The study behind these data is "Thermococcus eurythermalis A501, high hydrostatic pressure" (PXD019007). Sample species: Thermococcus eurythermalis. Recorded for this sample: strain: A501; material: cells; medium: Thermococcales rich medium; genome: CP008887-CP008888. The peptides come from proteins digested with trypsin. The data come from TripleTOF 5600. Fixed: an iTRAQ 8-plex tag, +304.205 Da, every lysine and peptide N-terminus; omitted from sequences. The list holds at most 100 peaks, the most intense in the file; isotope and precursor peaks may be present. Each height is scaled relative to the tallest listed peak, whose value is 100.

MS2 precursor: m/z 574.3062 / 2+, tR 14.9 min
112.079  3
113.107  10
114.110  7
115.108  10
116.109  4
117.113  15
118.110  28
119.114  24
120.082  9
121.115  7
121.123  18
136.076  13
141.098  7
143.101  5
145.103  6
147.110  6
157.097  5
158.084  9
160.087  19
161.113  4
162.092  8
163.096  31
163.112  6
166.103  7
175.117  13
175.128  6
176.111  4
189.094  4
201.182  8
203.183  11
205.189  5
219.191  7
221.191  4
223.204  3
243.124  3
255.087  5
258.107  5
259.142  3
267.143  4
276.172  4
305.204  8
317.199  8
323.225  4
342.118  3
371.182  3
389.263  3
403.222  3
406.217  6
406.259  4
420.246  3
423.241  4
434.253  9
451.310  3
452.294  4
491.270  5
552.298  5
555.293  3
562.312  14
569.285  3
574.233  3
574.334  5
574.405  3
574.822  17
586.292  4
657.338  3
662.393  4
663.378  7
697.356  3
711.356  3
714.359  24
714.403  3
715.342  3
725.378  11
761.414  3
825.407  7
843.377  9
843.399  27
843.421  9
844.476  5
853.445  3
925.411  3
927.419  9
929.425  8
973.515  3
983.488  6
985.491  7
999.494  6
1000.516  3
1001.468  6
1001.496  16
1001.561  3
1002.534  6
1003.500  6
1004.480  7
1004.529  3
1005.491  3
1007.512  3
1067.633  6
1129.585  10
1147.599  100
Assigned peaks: 175.117 = y1 | 276.172 = y2 | 423.241 = y3 | 586.292 = y4 | 657.338 = y5 | 714.359 = y6 | 434.253 = b1 | 491.270 = b2 | 562.312 = b3 | 725.378 = b4 | 259.142 = y2-17 | 406.259 = a1 | 1147.599 = p | 136.076 = Y immonium | 113.107 = tag reporter | 114.110 = tag reporter | 115.108 = tag reporter | 116.109 = tag reporter | 117.113 = tag reporter | 118.110 = tag reporter | 119.114 = tag reporter | 121.115 = tag reporter
Best match: EGAYFTR 99%
Formula: C45[13C]7H78N13[15N]O15
Theoretical neutral mass: 1146.5976 Da
Precursor mass error: +0.2 ppm
Bond coverage: 6 of 6
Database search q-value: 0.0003
Source protein: DNA-directed RNA polymerase subunit Rpo1N (rpo1N, A0A097QU50)
Residues: 517-523
Protein's organism: Thermococcus eurythermalis
Observed mass: 1146.598 Da
Stretches of unproven order: none